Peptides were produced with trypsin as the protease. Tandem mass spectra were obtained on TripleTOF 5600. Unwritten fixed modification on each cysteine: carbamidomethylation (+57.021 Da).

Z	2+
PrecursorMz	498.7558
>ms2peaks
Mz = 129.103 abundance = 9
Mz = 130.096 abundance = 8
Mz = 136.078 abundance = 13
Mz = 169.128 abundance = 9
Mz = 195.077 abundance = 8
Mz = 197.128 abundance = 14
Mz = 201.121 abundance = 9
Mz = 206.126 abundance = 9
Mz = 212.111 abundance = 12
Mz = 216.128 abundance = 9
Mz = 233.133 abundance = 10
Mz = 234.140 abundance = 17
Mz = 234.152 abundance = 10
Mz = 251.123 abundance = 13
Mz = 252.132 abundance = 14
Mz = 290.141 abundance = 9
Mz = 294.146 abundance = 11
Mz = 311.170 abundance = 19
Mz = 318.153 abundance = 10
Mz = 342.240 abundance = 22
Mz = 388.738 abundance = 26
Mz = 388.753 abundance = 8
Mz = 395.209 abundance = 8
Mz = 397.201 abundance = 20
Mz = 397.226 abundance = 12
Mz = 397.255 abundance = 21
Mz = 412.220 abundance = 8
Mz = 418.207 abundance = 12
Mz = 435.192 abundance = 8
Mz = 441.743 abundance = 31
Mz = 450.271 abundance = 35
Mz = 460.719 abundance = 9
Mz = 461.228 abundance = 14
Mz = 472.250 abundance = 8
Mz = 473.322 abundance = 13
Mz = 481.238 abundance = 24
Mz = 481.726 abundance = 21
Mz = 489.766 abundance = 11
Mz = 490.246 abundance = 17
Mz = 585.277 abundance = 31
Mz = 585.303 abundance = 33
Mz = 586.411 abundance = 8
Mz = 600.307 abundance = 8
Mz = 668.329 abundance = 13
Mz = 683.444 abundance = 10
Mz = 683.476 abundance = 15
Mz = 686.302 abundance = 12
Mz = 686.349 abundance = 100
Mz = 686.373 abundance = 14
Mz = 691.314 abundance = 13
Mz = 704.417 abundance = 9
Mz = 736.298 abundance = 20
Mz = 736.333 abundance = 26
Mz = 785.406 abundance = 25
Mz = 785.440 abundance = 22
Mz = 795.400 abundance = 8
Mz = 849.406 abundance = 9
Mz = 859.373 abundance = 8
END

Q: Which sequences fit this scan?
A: NPVTSTYSK
Confidence: high, 95%

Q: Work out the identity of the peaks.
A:
129.10,y1-H2O+
136.08,Imm-Y
195.08,b2-NH3+
234.14,y2+
294.15,b3-NH3+
311.17,b3+
397.20,y3+
412.22,b4+
481.24,b5-H2O+
490.25,precursor-NH3++
585.28,y5+
600.31,b6+
668.33,y6-H2O+
686.35,y6+
785.41,y7+

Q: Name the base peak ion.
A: mz=686.349; ion=y6+; description=the last 6 residues (TSTYSK), charge 1+

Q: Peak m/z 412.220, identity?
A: Assignment for m/z 412.220: b4+, i.e. the first 4 residues (NPVT), charge 1+.

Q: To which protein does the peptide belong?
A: 5'-AMP-activated protein kinase catalytic subunit alpha-1 (PRKAA1, Q13131), residues 449 to 457.